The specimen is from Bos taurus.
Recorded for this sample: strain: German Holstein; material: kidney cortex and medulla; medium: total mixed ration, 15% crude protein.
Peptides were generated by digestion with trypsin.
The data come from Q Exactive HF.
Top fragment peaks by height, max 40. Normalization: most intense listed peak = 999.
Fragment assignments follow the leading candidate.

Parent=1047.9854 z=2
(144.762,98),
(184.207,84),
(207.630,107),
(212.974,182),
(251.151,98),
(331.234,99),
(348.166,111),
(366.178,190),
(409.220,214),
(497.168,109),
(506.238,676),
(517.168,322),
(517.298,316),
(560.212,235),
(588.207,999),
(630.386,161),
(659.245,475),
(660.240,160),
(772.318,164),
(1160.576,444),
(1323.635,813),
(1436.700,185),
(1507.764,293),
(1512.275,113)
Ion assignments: 251.151: b2, 331.234: y3, 348.166: b3-H2O, 366.178: b3, 517.168: b4, 517.298: y5, 560.212: a5, 588.207: b5, 630.386: y6, 659.245: b6, 772.318: b7, 1160.576: y11, 1323.635: y12, 1436.700: y13, 1507.764: y14
Match: HIDC(triox)AAIYGNETEIGEALK (confidence 0.90)
PTMs: trioxidation on C4 | Mass error: -0.6 ppm | Share of listed intensity explained: 74% | Bond coverage: 10 of 18 | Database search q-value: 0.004 | Protein match: Aldo-keto reductase family 1 member A1 (AKR1A1, Q3ZCJ2) | Organism: Bos taurus | Precursor neutral mass: 2093.956 Da | Residues whose order the peaks leave open: H1-I2, G9-E13, G15-E16, A17-K19